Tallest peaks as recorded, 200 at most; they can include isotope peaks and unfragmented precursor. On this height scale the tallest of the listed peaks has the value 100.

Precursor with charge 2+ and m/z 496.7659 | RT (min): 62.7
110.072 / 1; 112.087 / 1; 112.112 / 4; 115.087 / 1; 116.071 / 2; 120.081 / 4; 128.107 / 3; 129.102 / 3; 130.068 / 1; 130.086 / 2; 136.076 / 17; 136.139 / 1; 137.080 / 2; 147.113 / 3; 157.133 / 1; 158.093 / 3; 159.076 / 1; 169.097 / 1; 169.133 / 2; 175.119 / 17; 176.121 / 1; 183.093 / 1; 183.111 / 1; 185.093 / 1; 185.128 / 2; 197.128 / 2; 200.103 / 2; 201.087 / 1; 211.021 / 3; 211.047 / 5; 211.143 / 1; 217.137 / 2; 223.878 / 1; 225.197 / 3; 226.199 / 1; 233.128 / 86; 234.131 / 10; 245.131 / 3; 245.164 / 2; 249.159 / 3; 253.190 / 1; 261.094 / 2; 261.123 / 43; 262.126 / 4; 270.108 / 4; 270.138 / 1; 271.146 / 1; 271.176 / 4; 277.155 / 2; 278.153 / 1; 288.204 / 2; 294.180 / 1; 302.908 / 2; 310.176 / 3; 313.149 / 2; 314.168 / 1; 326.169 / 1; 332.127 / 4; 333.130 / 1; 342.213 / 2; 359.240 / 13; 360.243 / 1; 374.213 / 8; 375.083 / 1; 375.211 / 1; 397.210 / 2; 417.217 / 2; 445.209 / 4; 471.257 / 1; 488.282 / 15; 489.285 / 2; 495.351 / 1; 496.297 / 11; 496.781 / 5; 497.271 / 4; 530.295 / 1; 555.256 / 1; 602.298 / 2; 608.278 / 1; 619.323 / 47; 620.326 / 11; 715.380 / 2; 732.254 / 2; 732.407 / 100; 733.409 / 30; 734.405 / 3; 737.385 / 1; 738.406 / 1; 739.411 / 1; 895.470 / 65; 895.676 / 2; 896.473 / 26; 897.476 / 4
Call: PYLMEAIR
Conf.: very strong
Monoisotopic mass: 991.5161 Da | Backbone bonds with an ion: 7 of 7 | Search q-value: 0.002 | From protein: Hydroxyacyl-coenzyme A dehydrogenase, mitochondrial (HADH, Q16836) | Residues: 225-232 | Order not fixed by the main ion series: none
Assigned peaks: R-NH3 immonium = 112.087, Y immonium = 136.076, Y immonium 13C = 137.080, int. AI-CO = 157.133, y1-NH3 = 158.093, y1 = 175.119, y1 13C = 176.121, int. AI = 185.128, int. EA = 201.087, int. LM-CO = 217.137, a2 = 233.128, a2 13C = 234.131, int. LM = 245.131, int. YL-CO = 249.159, b2 = 261.123, b2 13C = 262.126, y2-NH3 = 271.176, int. YL = 277.155, y2 = 288.204, int. MEA = 332.127, int. MEA 13C = 333.130, y3-NH3 = 342.213, y3 = 359.240, y3 13C = 360.243, int. LMEA = 445.209, y4-NH3 = 471.257, y4 = 488.282, y4 13C = 489.285, y5-NH3 = 602.298, y5 = 619.323, y5 13C = 620.326, y6-NH3 = 715.380, y6 = 732.407, y6 13C = 733.409, y7 = 895.470, y7 13C = 896.473, y7 13C2 = 897.476

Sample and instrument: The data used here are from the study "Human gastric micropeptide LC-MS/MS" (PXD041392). Organism: Homo sapiens. Tissue or cells lysed in urea/thiourea/CHAPS buffer, sequential ultrafiltration (30, 10, 3 kDa); 3–10 kDa and <3 kDa fractions trypsin digested; nano C18 LC, data-dependent MS/MS on Orbitrap, Mascot search against ORF library. Sample details: extract: 3-10 kDa ultrafiltration fraction. Protease: trypsin. The peptide ions were fragmented by HCD; the mass spectrometer was Orbitrap Fusion Lumos.